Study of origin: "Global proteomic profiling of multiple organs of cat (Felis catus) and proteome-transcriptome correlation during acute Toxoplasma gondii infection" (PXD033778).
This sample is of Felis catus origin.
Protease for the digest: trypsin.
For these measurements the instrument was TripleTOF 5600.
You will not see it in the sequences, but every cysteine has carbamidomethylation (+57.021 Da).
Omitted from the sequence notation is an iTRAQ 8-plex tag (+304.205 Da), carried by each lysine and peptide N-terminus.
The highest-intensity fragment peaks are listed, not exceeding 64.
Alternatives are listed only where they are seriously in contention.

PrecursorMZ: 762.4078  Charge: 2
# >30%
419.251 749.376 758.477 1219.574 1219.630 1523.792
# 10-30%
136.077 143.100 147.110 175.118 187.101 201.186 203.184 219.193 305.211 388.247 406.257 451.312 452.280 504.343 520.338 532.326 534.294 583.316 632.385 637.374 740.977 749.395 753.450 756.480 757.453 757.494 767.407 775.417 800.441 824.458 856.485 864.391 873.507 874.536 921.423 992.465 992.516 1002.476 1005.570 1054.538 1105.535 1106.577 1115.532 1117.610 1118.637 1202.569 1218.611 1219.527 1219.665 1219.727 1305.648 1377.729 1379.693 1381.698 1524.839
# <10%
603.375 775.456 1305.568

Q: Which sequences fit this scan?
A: NLAGDVCAIMR 0.99

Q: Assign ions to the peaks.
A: 175.118 y1, 749.376 y6, 864.391 y7, 921.423 y8, 992.465 y9, 1105.535 y10, 419.251 b1, 532.326 b2, 603.375 b3, 775.417 b5, 856.485 b6-H2O, 504.343 a2, 1523.792 precursor, 305.211 whole tag

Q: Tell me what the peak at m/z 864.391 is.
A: Identity of m/z 864.391: y7 - the last 7 residues (DVCAIMR), charge 1+.

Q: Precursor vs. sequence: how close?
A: Referenced to the computed m/z of 762.4024, the error is +7.1 ppm.

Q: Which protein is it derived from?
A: SWI/SNF related, matrix associated, actin dependent regulator of chromatin subfamily c member 2 (SMARCC2, A0ABI7ZTV6), residues 489 to 499.